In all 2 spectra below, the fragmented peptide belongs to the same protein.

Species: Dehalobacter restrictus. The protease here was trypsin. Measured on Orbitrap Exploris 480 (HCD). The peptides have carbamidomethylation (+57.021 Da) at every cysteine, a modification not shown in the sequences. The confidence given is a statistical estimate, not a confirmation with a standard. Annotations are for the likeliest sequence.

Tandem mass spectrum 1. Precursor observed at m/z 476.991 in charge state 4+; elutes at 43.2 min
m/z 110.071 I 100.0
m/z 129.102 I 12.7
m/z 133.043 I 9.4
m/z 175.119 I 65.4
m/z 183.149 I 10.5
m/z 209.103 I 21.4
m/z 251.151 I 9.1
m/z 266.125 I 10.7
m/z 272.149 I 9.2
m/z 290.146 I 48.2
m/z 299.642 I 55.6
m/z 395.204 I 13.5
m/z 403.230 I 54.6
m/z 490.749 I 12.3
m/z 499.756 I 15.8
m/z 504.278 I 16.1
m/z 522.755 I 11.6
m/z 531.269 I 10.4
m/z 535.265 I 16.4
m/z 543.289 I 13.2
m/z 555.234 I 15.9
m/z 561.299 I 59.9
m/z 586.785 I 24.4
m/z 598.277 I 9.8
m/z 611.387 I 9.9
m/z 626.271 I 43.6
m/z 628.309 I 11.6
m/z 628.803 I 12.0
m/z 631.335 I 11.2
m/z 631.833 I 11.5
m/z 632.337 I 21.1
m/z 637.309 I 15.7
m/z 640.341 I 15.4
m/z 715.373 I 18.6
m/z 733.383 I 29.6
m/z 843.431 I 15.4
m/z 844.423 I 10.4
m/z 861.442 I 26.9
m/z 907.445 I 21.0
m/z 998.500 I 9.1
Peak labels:
110.071	immonium H
175.119	y1
561.299	y5
403.230	y3
290.146	y2
626.271	b6
733.383	y7
861.442	y8
586.785	b11^2
209.103	int(AH)
632.337	y6
907.445	b9
715.373	y7-H2O
504.278	y4
555.234	b5
499.756	y9^2
637.309	b12^2
640.341	y12^2
843.431	y8-H2O
395.204	b4
543.289	y5-H2O
490.749	y9-H2O^2
522.755	b10^2
628.309	b12-H2O^2
631.833	y12-NH3^2
631.335	y12-H2O^2
266.125	int(HQ)
844.423	y8-NH3
598.277	a6
133.043	immonium C(cam)
272.149	y5-H2O^2
998.500	y9
251.151	int(LH)
Interpretation: SGLHCAPLAHQTAGTIDR - 99%

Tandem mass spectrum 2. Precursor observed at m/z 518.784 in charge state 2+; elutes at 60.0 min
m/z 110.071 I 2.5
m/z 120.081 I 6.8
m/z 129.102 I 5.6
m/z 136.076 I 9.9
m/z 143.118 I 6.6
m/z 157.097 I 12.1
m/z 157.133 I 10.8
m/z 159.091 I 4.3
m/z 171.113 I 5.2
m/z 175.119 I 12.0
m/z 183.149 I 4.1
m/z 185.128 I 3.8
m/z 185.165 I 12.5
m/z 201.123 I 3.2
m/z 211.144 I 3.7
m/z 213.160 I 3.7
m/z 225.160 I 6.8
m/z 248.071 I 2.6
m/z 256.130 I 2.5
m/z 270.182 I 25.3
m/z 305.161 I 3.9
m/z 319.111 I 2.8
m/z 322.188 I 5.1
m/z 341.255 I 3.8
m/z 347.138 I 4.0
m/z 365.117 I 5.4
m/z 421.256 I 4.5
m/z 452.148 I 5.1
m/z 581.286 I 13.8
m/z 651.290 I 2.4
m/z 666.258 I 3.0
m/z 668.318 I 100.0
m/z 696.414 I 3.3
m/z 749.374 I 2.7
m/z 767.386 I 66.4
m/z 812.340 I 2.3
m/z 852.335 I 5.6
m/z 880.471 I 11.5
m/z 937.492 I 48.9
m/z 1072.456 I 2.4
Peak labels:
668.318	y5
767.386	y6
937.492	y8
270.182	b3
581.286	y4
185.165	int(LV-CO)
157.097	b2
175.119	y1
880.471	y7
120.081	immonium F
143.118	int(GL-CO)
129.102	a2
171.113	int(GL)
322.188	y2
421.256	y3
347.138	int(VSC)
305.161	y2-NH3
213.160	int(LV)
749.374	y6-H2O
248.071	int(SC)
651.290	y5-NH3
Interpretation: VGLVSCVFR - 99%

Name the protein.
cysteine desulfurase (GQ588_12655, A0A857DLF7).

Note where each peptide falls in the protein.
VGLVSCVFR (303-311), SGLHCAPLAHQTAGTIDR (332-349).

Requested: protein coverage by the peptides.
Of the 380 residues in the protein, the peptides cover 27, or 7%.